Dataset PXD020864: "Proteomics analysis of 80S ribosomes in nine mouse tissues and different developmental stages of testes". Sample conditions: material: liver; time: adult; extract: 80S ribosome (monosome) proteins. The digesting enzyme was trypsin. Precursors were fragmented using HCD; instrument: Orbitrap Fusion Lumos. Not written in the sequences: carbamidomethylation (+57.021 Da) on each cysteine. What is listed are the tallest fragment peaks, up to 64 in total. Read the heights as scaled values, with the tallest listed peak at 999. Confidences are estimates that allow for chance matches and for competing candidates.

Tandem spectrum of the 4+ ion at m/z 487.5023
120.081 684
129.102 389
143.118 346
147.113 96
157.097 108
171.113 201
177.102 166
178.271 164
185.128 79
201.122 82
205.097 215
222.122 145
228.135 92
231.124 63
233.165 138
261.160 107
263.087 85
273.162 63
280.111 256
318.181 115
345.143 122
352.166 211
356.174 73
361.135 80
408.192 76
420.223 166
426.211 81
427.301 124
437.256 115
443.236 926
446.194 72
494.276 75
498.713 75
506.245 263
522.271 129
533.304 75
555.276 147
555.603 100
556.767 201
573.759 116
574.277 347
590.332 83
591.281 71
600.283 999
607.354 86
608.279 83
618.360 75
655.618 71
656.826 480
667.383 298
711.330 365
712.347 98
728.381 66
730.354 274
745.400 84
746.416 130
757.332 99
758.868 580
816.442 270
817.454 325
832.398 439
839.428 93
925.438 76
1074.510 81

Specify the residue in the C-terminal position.
R = arginine.

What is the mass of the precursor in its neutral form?
Evaluating 4 × (m/z − 1.00728) gives 1945.980 Da.

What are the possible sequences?
LGIFGFLSTGDKHMPGNR (secure, 99%)

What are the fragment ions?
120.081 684 imm. F
129.102 389 ?
143.118 346 a2+
147.113 96 ?
157.097 108 ?
171.113 201 b2+
177.102 166 int. FG-CO
178.271 164 ?
185.128 79 ?
201.122 82 int. LS
205.097 215 int. FG
222.122 145 y4++
228.135 92 ?
231.124 63 ?
233.165 138 int. IF-CO
261.160 107 int. IF
263.087 85 ?
273.162 63 ?
280.111 256 ?
318.181 115 int. GIF
345.143 122 ?
352.166 211 int. FGF
356.174 73 y6++
361.135 80 int. STGD
408.192 76 ?
420.223 166 y7++
426.211 81 y4-NH3+
427.301 124 ?
437.256 115 ?
443.236 926 y4+
446.194 72 ?
494.276 75 ?
498.713 75 ?
506.245 263 y9++
522.271 129 ?
533.304 75 ?
555.276 147 y15+++
555.603 100 ?
556.767 201 y10++
573.759 116 ?
574.277 347 y5+
590.332 83 ?
591.281 71 y11-H2O++
600.283 999 y11++
607.354 86 ?
608.279 83 ?
618.360 75 ?
655.618 71 ?
656.826 480 y12++
667.383 298 ?
711.330 365 y6+
712.347 98 ?
728.381 66 ?
730.354 274 y13++
745.400 84 ?
746.416 130 ?
757.332 99 ?
758.868 580 y14++
816.442 270 ?
817.454 325 b8-H2O+
832.398 439 y15++
839.428 93 y7+
925.438 76 ?
1074.510 81 ?

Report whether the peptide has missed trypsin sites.
1 skipped, after K12.